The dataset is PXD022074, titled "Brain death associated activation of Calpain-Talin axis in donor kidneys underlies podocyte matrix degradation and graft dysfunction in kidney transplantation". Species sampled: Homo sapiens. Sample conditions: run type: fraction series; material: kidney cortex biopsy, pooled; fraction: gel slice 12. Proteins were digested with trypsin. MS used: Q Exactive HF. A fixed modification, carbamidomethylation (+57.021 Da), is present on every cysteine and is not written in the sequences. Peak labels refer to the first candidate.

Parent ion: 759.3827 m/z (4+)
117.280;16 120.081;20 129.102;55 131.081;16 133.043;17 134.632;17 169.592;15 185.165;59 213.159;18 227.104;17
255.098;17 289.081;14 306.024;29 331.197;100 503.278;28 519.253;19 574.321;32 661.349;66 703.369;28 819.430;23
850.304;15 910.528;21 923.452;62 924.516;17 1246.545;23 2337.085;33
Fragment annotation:
y1-18: 129.102
a2: 185.165
b2: 213.159
y3: 331.197
y5: 503.278
y6: 574.321
y7: 661.349
y9: 819.430
b8: 910.528
Suggested sequence: VLQQKLEAIEDDSVKETDSSSASAATPSK
ID confidence: 0.90
Runners-up: none
PTMs: none
Elemental formula: C126H212N34O52
Precursor mass error: +0.9 ppm
Cleavages seen: 7 of 28
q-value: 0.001
Protein match: Ubiquitin carboxyl-terminal hydrolase 14 (USP14, P54578)
Protein's organism: Homo sapiens
Measured neutral mass: 3033.502 Da
Stretches of unproven order: V1-L2, Q3-A8, I9-S20, S21-A22, A25-T26, P27-K29